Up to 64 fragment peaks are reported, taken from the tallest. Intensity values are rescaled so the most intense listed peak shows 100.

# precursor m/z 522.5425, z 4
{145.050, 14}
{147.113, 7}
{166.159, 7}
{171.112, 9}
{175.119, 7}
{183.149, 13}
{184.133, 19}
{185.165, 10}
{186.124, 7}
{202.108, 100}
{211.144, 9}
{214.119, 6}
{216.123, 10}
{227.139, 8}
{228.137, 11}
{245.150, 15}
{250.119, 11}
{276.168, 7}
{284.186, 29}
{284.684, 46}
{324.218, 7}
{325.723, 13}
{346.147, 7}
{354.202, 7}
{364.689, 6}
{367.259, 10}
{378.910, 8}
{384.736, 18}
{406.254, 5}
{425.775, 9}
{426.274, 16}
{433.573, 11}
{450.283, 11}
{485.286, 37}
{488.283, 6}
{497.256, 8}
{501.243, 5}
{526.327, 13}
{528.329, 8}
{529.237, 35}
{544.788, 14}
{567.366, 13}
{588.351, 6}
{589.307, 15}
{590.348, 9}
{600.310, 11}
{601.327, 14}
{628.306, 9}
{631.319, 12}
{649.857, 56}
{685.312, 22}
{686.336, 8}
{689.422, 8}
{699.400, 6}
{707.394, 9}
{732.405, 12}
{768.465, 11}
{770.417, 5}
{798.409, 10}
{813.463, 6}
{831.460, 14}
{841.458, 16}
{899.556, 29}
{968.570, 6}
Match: REEGGVGLLNYPLVSDIKK (90%)
PTMs: none; Chemical formula: C93H155N25O29; Monoisotopic mass: 2086.1423 Da; Backbone bonds with an ion: 7 of 18; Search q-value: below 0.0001; Order taken from the database: R1-G5, G7-L8, L9-Y11, P12-L13, S15-K18
Interpreted peaks:
529.24,b5
899.56,y8
600.31,a6
450.28,y8^2
798.41,b8
590.35,y5
628.31,b6
689.42,y6
147.11,y1
770.42,a8
501.24,a5

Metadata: Biological source: Ectocarpus siliculosus. The enzyme used for digestion was trypsin. Fragmentation by HCD; spectra measured on Q Exactive HF-X.